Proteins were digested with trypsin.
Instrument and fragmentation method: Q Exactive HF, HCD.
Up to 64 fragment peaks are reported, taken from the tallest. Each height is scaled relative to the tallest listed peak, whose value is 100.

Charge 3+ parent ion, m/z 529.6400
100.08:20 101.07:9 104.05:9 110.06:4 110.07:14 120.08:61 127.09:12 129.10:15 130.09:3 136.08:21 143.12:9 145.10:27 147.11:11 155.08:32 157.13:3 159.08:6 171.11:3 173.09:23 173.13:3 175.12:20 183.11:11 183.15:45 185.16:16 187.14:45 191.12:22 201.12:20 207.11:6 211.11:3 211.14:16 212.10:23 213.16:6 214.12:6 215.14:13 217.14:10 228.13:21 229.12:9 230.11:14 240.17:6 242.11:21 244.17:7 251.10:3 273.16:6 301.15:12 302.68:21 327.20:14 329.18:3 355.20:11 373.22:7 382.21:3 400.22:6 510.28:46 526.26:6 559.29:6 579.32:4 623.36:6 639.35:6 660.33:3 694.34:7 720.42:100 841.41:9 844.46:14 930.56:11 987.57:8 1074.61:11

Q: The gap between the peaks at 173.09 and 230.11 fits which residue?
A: It works out to 57.02, which fits glycine (G) (residue mass 57.02).

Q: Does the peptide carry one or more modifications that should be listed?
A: No modifications to list.

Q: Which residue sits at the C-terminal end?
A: It is arginine (R).

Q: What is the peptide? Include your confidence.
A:
1. ATGAVISGPIPLPTHR - confident

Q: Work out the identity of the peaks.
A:
- y1, 175.12
- y4, 510.28
- y5, 623.36
- y6, 720.42
- y8, 930.56
- y9, 987.57
- y10, 1074.61
- b2, 173.09
- b3, 230.11
- b4, 301.15
- b5, 400.22
- b2-H2O, 155.08
- b3-H2O, 212.10
- b5-H2O, 382.21
- b8-H2O, 639.35
- a2, 145.10
- a4, 273.16
- int GAV, 228.13
- int SGP, 242.11
- int TGAV, 329.18
- int ISGP, 355.20
- imm(H), 110.07

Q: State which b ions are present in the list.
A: b2, b3, b4 and b5.

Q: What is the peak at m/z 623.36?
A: That peak, m/z 623.36, is y5: the last 5 residues (LPTHR), charge 1+.

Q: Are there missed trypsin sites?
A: Zero missed sites.

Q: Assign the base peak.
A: m/z 720.42 is y6: the last 6 residues (PLPTHR), charge 1+.